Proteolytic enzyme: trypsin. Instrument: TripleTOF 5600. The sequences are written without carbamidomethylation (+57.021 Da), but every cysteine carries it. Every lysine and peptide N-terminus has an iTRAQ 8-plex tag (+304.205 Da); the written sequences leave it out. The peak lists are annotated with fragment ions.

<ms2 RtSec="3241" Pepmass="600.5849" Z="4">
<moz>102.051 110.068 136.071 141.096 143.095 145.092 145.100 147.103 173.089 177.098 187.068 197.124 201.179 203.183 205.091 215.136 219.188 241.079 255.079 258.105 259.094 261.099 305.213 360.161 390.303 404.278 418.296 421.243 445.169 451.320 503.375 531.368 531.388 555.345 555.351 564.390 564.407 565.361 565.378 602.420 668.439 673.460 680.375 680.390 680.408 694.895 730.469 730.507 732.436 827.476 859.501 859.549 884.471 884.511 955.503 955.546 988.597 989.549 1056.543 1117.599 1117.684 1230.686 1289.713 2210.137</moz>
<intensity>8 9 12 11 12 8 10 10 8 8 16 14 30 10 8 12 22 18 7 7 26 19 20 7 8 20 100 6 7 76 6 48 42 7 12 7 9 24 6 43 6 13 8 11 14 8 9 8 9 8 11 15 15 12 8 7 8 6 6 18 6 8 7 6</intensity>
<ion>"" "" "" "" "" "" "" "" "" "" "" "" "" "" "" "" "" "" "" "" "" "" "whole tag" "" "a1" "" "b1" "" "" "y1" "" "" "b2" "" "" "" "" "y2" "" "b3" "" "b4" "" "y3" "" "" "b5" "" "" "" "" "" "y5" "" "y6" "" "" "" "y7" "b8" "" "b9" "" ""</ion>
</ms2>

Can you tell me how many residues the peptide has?
It contains 17 residues.

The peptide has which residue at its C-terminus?
K = lysine.

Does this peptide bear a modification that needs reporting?
No, there is none to report.

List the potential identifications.
1. LLAAGEEEIITAGFDNK (prob. 99%)

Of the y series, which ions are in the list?
y1, y2, y3, y5, y6 and y7.

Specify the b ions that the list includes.
b1, b2, b3, b4, b5, b8 and b9.

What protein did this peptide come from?
Uncharacterized protein (Ahy_A09g042154, A0A445BEX1), residues 442 to 458 (shared; other genes: 1).

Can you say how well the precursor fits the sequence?
Error -4.2 ppm vs. calculated m/z 600.5874.